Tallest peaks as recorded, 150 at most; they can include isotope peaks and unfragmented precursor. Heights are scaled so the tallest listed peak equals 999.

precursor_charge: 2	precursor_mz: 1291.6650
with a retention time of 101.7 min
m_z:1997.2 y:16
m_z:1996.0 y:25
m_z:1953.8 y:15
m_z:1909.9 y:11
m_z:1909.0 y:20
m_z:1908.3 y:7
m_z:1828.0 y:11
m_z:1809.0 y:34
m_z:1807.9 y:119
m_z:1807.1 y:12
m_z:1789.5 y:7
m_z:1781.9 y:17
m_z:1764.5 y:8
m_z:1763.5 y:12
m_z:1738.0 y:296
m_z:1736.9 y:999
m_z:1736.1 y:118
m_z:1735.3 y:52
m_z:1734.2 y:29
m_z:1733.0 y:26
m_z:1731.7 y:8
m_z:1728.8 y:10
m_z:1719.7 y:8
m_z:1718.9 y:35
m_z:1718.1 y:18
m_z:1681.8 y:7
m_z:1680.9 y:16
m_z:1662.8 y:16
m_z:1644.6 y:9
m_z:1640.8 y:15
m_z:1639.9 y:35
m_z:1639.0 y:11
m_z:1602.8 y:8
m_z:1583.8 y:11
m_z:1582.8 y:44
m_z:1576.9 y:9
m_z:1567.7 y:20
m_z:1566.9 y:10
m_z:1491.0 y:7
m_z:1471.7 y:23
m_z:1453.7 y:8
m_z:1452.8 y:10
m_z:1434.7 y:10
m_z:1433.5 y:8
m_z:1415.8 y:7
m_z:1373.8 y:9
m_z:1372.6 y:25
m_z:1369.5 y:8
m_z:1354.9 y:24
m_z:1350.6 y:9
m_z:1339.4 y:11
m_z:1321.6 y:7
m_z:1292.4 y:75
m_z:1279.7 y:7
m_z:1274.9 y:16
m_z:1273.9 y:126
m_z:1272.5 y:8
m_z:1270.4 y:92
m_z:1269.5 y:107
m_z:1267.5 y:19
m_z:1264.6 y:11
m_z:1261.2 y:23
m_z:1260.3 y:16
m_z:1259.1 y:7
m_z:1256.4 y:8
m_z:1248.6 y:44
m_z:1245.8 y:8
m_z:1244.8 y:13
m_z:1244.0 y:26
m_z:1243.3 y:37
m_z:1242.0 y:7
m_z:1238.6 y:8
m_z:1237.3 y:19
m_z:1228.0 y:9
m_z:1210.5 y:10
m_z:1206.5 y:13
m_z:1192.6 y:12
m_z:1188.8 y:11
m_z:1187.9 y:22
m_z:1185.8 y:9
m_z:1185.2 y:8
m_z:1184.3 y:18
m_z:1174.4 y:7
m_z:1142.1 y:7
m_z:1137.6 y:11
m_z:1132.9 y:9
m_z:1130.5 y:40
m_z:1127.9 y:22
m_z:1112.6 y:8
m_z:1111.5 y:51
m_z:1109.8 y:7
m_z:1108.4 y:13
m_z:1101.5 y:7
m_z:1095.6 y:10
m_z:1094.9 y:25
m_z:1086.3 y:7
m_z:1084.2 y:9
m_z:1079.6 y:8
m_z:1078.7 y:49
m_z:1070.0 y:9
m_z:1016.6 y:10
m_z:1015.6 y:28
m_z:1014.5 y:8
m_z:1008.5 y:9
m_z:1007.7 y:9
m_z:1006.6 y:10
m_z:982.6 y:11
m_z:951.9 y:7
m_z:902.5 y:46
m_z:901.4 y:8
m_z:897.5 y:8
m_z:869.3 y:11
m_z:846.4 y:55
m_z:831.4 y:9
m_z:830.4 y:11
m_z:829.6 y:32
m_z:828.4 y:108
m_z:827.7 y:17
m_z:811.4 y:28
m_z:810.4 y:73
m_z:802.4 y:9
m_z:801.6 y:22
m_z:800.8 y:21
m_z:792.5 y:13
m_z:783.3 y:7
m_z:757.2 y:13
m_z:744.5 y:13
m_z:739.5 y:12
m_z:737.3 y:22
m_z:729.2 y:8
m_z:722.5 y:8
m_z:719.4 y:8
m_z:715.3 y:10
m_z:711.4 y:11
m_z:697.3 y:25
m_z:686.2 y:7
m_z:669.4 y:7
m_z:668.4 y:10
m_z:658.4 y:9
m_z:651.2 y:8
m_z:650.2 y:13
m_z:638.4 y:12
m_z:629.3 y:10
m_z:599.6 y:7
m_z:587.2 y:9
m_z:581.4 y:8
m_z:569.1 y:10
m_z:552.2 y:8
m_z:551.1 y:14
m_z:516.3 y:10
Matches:
  LTLVC(+57.02)STAPGPLELDLTGDLESFK(+6.02)	99%
Theoretical neutral mass: 2581.3293 Da
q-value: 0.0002
Measured neutral mass: 2581.315 Da
Order not shown by the fragments: L1-V4, S6-T7, P11-L12, E13-L14, G18-K24
Fragment annotation: y7 at 801.6, y7+i at 802.4, b8-18 at 828.4, b8-18+i at 829.6, b8 at 846.4, y8 at 902.5, y9 at 1015.6, y9+i at 1016.6, y20^2 at 1078.7, y10 at 1130.5, y12 at 1372.6, y12+i at 1373.8, b15 at 1567.7, y14 at 1582.8, y14+i at 1583.8, y15 at 1639.9, y15+i at 1640.8, y16-18 at 1718.9, y16-18+i at 1719.7, y16 at 1736.9, y16+i at 1738.0, y17 at 1807.9, y17+i at 1809.0, y19 at 1996.0, y19+i at 1997.2

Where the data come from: Sample organism: Mus musculus. Conditions of this sample: strain: TtT/GF; material: cultured cells; silac mix: vehicle (light) and TGFβ (heavy); fraction: fraction 2. The peptides result from digestion with trypsin. Note that the instrument was LTQ Orbitrap. Fragment tolerance: 0.5 m/z.